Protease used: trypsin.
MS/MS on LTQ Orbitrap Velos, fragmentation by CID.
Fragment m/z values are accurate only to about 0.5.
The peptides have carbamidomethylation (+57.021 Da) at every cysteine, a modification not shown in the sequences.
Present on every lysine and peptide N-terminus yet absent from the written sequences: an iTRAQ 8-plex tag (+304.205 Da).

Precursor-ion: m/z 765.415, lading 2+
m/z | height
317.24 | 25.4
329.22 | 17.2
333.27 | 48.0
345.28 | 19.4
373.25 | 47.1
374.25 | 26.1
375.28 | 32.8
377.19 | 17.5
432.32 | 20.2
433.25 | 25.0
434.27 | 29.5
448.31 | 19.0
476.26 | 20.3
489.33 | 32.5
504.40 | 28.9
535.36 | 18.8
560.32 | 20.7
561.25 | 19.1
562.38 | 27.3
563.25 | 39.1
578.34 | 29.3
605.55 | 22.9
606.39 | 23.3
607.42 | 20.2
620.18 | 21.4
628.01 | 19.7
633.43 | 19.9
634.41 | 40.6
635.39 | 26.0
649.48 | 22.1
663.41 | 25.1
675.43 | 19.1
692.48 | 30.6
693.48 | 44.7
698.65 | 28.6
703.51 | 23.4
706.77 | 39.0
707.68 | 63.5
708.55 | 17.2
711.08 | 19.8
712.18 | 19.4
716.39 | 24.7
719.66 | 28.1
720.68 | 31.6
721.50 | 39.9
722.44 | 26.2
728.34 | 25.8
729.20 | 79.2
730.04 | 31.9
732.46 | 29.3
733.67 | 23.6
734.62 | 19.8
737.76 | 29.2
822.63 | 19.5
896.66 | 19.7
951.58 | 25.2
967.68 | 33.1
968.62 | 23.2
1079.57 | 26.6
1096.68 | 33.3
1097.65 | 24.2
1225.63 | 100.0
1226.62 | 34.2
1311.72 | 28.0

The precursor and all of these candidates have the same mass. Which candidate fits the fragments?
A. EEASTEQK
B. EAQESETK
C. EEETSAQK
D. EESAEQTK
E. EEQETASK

It is A, EEASTEQK. Looking at matched b and y ions, we get 12 for A, 4 for B, 8 for C, 6 for D and 5 for E.

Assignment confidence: confident, 99%
Ions assigned:
ion	m/z
y5	896.66
y6	967.68
y7	1096.68
b1	434.27
b2	563.25
b3	634.41
b4	721.50
b5	822.63
b6	951.58
b7	1079.57
y2-NH3	562.38
b4-H2O	703.51
a2	535.36
a3	606.39
y6 13C	968.62
y7 13C	1097.65